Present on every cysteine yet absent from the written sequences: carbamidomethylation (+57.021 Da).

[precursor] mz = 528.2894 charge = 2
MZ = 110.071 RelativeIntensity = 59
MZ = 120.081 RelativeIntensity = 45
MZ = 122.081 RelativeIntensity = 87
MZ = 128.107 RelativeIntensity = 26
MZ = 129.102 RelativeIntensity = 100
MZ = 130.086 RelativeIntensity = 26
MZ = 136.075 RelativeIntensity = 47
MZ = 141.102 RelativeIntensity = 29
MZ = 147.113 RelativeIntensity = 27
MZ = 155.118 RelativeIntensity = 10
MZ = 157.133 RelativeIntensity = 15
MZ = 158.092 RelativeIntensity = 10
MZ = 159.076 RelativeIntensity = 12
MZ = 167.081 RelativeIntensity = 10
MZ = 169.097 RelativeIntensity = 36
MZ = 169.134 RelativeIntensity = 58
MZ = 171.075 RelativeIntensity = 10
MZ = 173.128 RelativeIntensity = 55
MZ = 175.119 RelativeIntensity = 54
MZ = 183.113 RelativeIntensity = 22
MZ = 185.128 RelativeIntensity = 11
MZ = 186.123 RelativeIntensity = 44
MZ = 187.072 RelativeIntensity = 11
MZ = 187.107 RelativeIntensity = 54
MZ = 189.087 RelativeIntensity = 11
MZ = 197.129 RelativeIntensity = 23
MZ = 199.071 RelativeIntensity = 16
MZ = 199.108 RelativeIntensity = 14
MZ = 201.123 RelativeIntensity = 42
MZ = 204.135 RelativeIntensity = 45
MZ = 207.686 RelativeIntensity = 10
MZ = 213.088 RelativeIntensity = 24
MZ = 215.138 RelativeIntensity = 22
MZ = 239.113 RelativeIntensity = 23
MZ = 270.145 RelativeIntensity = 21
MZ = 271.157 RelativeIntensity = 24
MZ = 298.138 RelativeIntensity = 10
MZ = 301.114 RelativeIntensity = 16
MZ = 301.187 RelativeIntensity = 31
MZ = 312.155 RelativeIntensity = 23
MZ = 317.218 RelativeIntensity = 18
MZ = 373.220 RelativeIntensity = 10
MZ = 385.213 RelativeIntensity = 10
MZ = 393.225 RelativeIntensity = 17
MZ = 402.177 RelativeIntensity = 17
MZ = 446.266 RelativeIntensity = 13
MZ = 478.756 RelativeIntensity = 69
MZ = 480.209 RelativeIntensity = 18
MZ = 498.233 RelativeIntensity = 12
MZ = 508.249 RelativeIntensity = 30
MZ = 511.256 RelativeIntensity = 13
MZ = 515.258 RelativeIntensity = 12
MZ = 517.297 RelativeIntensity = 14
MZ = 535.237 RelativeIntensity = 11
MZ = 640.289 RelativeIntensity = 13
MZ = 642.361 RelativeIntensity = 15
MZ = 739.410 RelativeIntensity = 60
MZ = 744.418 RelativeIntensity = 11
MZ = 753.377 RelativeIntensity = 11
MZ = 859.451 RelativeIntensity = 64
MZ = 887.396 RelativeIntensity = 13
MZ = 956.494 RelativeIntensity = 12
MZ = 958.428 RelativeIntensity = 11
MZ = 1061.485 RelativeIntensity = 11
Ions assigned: 147.113 (y1 +K), 204.135 (y2 +G), 317.218 (y3 +L), 517.297 (y5 +AE), 859.451 (y8 +DNL), 478.756 (y9²⁺ +P), 197.129 (b2 +VP), 312.155 (b3 +D), 129.102 (y1-H2O), 130.086 (y1-NH3), 186.123 (y2-H2O), 187.107 (y2-NH3), 169.134 (a2)
Proposed peptide: VPDNLAELGK
ID confidence: 0.99
Modifications: none
Formula: C46H78N12O16
Monoisotopic mass: 1054.5659 Da
Error: -1.5 ppm
Intensity explained: 33%
Bond coverage: 7 of 9
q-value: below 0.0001
Protein: Isocitrate dehydrogenase [NADP] (icdA, Q1LGX5)
Position in protein: 64-73
Species: Cupriavidus metallidurans
Neutral mass: 1054.564 Da
Order taken from the database: N4-L5, A6-E7

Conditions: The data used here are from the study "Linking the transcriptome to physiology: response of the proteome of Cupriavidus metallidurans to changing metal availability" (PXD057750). The sample was taken from Cupriavidus metallidurans CH34. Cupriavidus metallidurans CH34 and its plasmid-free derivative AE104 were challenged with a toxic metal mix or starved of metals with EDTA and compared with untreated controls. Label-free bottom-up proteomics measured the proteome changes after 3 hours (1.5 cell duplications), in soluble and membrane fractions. The protease here was trypsin. Instrument = Orbitrap Exploris 480; fragmentation = HCD.